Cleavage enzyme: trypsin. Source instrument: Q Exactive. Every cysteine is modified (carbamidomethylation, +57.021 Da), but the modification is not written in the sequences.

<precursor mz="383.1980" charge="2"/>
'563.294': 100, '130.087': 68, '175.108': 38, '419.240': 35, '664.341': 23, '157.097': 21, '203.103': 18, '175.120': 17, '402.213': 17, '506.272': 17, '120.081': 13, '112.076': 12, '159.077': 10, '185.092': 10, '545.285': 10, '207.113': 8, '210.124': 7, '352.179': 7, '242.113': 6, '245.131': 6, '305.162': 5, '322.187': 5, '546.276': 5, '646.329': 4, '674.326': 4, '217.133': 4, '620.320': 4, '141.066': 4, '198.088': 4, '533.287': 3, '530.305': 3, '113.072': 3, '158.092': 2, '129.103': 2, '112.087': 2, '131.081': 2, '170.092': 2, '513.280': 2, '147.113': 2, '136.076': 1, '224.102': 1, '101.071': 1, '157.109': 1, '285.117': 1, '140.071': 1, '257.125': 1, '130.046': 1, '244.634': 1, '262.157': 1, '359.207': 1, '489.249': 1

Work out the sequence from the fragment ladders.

The 2+ precursor ion, m/z 383.1980, has neutral mass 764.381 Da.

Starting from water plus a proton (19.018), the y series reads from the C-terminus:
y1 175.120: +156.102 = R
y2 322.187: +147.067 = F
y3 419.240: +97.053 = P
y4 506.272: +87.032 = S
y5 563.294: +57.022 = G
y6 664.341: +101.047 = T
From the last y ion up to MH+: 101.05 = T

TTGSPFR is the matched peptide, and its calculated mass is 764.382 Da.

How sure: 99%
Peaks accounted for:
m/z 175.120: y1
m/z 322.187: y2
m/z 419.240: y3
m/z 506.272: y4
m/z 563.294: y5
m/z 664.341: y6
m/z 203.103: b2
m/z 157.109: y1-H2O
m/z 158.092: y1-NH3
m/z 305.162: y2-NH3
m/z 402.213: y3-NH3
m/z 489.249: y4-NH3
m/z 244.634: y4-H2O²⁺
m/z 545.285: y5-H2O
m/z 646.329: y6-H2O
m/z 185.092: b2-H2O
m/z 242.113: b3-H2O
m/z 175.108: a2
m/z 131.081: int. TG-CO
m/z 141.066: int. TG-H2O
m/z 159.077: int. TG
m/z 217.133: int. PF-CO
m/z 245.131: int. PF
m/z 112.087: immonium R-NH3
m/z 120.081: immonium F